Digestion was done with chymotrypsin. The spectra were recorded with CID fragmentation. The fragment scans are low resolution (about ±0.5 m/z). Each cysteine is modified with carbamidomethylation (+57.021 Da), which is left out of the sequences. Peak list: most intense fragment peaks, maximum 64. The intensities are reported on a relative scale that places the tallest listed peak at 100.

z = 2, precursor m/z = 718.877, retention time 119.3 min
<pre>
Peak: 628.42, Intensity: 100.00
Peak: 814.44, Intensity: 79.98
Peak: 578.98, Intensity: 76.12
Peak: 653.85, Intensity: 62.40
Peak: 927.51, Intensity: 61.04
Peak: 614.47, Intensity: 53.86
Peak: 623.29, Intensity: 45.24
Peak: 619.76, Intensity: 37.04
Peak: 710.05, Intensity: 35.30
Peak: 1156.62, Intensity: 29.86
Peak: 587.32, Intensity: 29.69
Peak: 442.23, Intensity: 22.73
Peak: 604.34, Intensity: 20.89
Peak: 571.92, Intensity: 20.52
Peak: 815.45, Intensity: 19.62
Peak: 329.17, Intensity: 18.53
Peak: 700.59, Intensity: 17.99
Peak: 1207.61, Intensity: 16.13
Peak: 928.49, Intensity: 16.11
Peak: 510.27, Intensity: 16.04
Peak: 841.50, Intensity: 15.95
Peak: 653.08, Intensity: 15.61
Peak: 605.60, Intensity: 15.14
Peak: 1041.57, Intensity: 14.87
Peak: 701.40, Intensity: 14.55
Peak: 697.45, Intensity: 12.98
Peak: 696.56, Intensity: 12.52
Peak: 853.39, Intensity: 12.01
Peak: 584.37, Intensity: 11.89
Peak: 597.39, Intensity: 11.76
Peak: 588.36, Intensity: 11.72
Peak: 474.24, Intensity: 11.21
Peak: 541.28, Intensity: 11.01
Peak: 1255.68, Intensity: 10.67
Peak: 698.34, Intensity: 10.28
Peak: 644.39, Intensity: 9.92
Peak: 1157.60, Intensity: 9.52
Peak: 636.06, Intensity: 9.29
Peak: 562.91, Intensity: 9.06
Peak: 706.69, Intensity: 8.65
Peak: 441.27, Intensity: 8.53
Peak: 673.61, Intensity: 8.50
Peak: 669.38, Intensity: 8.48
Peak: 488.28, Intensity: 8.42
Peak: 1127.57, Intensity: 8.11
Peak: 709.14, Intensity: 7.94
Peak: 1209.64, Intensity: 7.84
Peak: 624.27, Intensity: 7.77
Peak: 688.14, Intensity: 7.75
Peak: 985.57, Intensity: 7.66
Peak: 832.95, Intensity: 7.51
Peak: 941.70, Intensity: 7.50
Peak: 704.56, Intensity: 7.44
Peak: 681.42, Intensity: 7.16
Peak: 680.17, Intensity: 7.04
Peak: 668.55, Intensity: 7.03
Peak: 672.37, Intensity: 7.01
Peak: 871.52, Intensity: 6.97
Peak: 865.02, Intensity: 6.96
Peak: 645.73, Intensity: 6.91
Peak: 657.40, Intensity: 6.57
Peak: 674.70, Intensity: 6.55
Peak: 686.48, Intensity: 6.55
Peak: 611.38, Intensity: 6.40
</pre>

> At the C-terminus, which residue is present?
The residue is tyrosine (Y).

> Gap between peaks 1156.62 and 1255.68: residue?
The separation is 99.06, consistent with valine (V) at residue mass 99.07.

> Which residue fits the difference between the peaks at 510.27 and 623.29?
The peaks are 113.02 apart, matching leucine or isoleucine (L/I) with residue mass 113.08.

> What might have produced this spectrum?
NLKDLMVLNDVY, very strong, 99%

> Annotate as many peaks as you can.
{"b11++": 628.42, "b7+": 814.44, "b10++": 578.98, "b8+": 927.51, "y5+": 623.29, "precursor-H2O++": 710.05, "b10+": 1156.62, "b7+ M+1": 815.45, "b8+ M+1": 928.49, "y4+": 510.27, "y10++": 605.60, "b9+": 1041.57, "b6-H2O+": 697.45, "y7+": 853.39, "b5+": 584.37, "b11+": 1255.68, "b10+ M+1": 1157.60, "y10+": 1209.64, "y5+ M+1": 624.27}